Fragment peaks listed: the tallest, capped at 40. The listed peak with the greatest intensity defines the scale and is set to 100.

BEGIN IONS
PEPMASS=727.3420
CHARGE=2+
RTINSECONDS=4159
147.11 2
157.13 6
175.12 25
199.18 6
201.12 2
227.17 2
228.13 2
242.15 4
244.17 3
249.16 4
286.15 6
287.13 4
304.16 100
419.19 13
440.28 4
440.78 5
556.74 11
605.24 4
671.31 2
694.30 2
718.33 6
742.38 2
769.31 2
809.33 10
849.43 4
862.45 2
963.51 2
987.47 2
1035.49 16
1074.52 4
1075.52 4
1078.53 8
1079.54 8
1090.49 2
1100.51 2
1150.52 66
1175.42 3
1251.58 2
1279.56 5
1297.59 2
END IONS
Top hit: ILDSVGIEADDER with a sodium ion in place of a proton (+21.982 Da) (unlocalised) (90%)
Observed mass: 1452.669 Da
Labelled peaks:
304.16 y2
1150.52 b11
175.12 y1
1035.49 b10
419.19 y3
718.33 precursor-18^2
199.18 a2
286.15 y2-18
1279.56 b12
605.24 y5
849.43 b8
287.13 y2-17
227.17 b2
1090.49 y10

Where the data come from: The sample analysed here came from Rattus norvegicus. Sample details: material: beta cell line (insulinoma cells); extract: anti-FLAG co-immunoprecipitate, on-bead tryptic digest. The peptides come from proteins digested with trypsin. Instrument used: Q Exactive. Fragmentation used: HCD.